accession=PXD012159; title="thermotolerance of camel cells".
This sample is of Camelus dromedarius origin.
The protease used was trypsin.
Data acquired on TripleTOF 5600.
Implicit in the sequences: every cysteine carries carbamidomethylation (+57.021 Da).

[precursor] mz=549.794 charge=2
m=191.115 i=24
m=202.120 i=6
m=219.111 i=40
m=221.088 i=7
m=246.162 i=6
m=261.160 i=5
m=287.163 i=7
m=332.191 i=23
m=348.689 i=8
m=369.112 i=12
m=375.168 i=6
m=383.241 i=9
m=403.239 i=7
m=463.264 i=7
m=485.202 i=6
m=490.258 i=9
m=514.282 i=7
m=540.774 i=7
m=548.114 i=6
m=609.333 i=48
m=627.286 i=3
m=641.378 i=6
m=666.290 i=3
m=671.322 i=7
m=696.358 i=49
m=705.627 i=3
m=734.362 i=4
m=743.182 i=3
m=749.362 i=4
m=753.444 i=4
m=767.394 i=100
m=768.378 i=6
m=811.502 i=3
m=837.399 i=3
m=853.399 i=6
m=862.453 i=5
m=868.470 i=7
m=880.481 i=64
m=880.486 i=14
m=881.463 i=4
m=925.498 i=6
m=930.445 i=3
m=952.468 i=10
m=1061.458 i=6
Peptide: AFLASPEHVK - 0.99
Modifications: none
Calculated mass: 1097.5869 Da
Bond coverage: 8 of 9
Neutral mass: 1097.573 Da
Peak labels:
- a2, 191.115
- b2, 219.111
- internal FL, 261.160
- b3, 332.191
- y6++, 348.689
- y3, 383.241
- b4, 403.239
- b5, 490.258
- y9++, 514.282
- precursor-H2O++, 540.774
- y5, 609.333
- y6, 696.358
- y7-H2O, 749.362
- y7, 767.394
- b8, 853.399
- y8-H2O, 862.453
- y8, 880.486
- b9, 952.468